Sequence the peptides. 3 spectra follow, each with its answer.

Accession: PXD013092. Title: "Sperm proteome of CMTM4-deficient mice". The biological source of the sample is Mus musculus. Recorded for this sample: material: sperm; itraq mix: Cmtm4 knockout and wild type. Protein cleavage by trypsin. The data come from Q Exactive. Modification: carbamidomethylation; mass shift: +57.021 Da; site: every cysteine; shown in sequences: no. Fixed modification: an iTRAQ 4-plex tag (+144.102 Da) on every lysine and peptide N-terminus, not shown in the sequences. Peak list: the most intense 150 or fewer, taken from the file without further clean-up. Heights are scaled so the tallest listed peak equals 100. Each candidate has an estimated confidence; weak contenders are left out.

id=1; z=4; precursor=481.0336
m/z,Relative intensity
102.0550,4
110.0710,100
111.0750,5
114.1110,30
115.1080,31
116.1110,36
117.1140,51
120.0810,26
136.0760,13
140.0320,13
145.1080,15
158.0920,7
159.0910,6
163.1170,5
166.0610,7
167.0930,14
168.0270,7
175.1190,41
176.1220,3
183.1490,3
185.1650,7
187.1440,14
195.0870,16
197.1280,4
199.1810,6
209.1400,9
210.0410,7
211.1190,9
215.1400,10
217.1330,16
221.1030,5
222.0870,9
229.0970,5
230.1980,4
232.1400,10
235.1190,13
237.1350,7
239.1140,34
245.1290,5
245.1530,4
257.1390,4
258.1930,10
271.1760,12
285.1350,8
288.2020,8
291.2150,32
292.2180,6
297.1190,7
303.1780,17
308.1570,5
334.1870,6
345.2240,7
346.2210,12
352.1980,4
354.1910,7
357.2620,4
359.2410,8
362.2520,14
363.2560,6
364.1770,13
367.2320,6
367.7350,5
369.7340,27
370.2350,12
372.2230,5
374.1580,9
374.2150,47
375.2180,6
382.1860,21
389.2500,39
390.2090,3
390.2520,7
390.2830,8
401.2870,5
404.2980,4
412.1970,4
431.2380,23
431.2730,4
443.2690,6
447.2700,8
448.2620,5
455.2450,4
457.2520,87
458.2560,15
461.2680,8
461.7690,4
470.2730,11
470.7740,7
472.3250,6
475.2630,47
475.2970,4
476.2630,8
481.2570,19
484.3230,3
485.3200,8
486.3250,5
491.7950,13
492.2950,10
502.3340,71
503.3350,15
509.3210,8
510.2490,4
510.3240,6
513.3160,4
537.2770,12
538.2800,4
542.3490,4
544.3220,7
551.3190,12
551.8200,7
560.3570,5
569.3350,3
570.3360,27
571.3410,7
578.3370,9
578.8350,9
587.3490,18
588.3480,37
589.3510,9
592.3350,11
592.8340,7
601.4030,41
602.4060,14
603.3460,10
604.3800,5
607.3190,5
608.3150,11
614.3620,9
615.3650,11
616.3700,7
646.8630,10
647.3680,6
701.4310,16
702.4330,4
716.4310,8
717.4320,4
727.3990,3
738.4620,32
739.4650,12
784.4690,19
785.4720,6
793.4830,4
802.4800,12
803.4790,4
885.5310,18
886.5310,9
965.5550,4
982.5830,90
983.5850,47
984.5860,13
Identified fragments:
mz,ion
175.12,y1 +R
288.20,y2 +L
389.25,y3 +T
502.33,y4 +I
601.40,y5 +V
738.46,y6 +H
369.73,y6++
885.53,y7 +F
443.27,y7++
982.58,y8 +P
491.80,y8++
232.14,b1 +S
303.18,b2 +A
374.22,b3 +A
475.26,b4 +T
588.35,b5 +L
701.43,b6 +I
802.48,b7 +T
470.27,b8++ +H
592.34,b10++ +PF
158.09,y1-NH3
271.18,y2-NH3
372.22,y3-NH3
484.32,y4-H2O
965.56,y8-NH3
551.32,y9-H2O++
457.25,b4-H2O
570.34,b5-H2O
784.47,b7-H2O
461.27,b8-H2O++
346.22,a3
447.27,a4
187.14,TL-CO internal
197.13,TL-H2O internal
209.14,HV-CO internal
211.12,TH-CO internal
215.14,TL internal
217.13,PF-CO internal
221.10,TH-H2O internal
235.12,HP internal
237.14,HV internal
239.11,TH internal
245.13,PF internal
257.14,FH-CO internal
285.14,FH internal
334.19,ITH-H2O internal
352.20,ITH internal
382.19,HPF internal
481.26,PFHV internal
110.07,imm(H)
120.08,imm(F)
145.11,tag ion
114.11,reporter
115.11,reporter
116.11,reporter
117.11,reporter
111.08,imm(H) iso1
176.12,y1 iso1
370.24,y6++ iso1
375.22,b3 iso1
390.25,y3 iso1
458.26,b4-H2O iso1
461.77,b8-H2O++ iso1
470.77,b8++ iso1
476.26,b4 iso1
492.30,y8++ iso1
503.34,y4 iso1
551.82,y9-H2O++ iso1
571.34,b5-H2O iso1
589.35,b5 iso1
592.83,b10++ iso1
602.41,y5 iso1
702.43,b6 iso1
739.47,y6 iso1
785.47,b7-H2O iso1
803.48,b7 iso1
886.53,y7 iso1
983.59,y8 iso1
984.59,y8 iso2
Peptide: SAATLITHPFHVITLR (0.99)
PTMs: only the fixed ones
Explained intensity: 74%
Bonds covered: 15 of 15
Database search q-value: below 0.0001
Stretches of unproven order: none

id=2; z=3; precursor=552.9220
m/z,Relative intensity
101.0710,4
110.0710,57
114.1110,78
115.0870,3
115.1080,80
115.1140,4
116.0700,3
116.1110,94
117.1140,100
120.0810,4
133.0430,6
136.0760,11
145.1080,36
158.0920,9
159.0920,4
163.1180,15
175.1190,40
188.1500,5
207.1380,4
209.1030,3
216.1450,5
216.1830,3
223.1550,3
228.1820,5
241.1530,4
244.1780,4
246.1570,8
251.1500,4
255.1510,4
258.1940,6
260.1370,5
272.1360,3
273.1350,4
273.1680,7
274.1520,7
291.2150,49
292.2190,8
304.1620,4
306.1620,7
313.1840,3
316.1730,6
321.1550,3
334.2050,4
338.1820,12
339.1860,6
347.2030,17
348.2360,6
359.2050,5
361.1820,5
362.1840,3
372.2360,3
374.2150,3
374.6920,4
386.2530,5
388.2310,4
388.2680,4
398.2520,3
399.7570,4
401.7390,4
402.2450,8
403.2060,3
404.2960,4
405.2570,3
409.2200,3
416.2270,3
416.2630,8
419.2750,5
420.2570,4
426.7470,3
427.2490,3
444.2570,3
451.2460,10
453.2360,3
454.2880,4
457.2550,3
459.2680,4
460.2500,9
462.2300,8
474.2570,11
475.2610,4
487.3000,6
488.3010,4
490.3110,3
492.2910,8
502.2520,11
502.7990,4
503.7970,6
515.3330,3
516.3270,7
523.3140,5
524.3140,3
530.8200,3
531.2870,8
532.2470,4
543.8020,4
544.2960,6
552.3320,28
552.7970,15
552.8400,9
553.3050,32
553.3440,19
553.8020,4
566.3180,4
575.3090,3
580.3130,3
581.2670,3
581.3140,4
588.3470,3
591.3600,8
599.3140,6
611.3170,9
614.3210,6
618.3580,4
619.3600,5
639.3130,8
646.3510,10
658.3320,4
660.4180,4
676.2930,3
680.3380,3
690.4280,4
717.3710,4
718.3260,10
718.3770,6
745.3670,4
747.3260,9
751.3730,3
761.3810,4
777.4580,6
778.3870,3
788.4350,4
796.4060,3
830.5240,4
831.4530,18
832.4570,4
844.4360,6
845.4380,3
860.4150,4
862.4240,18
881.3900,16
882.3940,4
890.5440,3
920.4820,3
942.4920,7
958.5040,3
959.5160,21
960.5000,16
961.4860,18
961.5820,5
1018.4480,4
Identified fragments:
mz,ion
175.12,y1 +R
403.21,y3 +NN
532.25,y4 +E
718.33,y5 +W
881.39,y6 +Y
1018.45,y7 +H
316.17,b2 +GN
502.25,b3 +W
639.31,b4 +H
158.09,y1-NH3
272.14,y2-NH3
676.29,b9-NH3++
474.26,a3
611.32,a4
110.07,imm(H)
136.08,imm(Y)
159.09,imm(W)
145.11,tag ion
114.11,reporter
115.11,reporter
115.11,reporter
116.11,reporter
117.11,reporter
475.26,a3 iso1
882.39,y6 iso1
Peptide: GNWHHYWENNR (0.99)
PTMs: only the fixed ones
Explained intensity: 43%
Bonds covered: 8 of 10
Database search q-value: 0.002
Stretches of unproven order: G1-N2

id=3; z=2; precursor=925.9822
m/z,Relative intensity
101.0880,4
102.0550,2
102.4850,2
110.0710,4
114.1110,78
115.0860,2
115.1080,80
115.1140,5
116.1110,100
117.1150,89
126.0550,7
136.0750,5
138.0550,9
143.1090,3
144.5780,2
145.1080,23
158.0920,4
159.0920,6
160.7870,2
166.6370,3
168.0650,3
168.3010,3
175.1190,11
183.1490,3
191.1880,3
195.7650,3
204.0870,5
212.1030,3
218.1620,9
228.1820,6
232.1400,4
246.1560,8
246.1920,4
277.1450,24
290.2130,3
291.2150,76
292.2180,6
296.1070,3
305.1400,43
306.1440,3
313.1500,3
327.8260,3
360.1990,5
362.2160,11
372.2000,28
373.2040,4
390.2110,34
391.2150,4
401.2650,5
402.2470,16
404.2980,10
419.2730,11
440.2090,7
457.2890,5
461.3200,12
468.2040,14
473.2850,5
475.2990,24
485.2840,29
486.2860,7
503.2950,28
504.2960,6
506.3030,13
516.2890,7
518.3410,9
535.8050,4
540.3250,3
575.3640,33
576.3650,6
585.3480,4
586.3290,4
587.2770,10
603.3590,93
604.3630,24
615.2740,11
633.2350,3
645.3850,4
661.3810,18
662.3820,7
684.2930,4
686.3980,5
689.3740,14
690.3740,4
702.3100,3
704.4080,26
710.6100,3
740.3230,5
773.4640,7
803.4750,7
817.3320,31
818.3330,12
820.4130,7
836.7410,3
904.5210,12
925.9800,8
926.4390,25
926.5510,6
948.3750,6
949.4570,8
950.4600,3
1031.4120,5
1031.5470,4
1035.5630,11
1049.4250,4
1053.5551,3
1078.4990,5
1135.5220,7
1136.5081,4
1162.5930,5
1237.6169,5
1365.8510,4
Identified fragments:
mz,ion
291.22,y1 +K
419.27,y2 +Q
506.30,y3 +S
603.36,y4 +P
773.46,y6 +GL
1031.55,y8 +EE
1162.59,y9 +M
246.16,b1 +T
390.21,b3 +GS
503.30,b4 +L
689.37,b5 +W
820.41,b6 +M
949.46,b7 +E
1078.50,b8 +E
1135.52,b9 +G
401.27,y2-H2O
402.25,y2-NH3
585.35,y4-H2O
586.33,y4-NH3
372.20,b3-H2O
485.28,b4-H2O
218.16,a1
362.22,a3
475.30,a4
661.38,a5
925.98,p++
313.15,PSQ internal
102.06,imm(E)
159.09,imm(W)
145.11,tag ion
114.11,reporter
115.11,reporter
115.11,reporter
116.11,reporter
117.12,reporter
292.22,y1 iso1
373.20,b3-H2O iso1
391.22,b3 iso1
486.29,b4-H2O iso1
504.30,b4 iso1
604.36,y4 iso1
662.38,a5 iso1
690.37,b5 iso1
950.46,b7 iso1
Peptide: TGSLWMEEGLPSQK (0.99)
PTMs: only the fixed ones
Explained intensity: 65%
Bonds covered: 12 of 13
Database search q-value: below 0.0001
Stretches of unproven order: G2-S3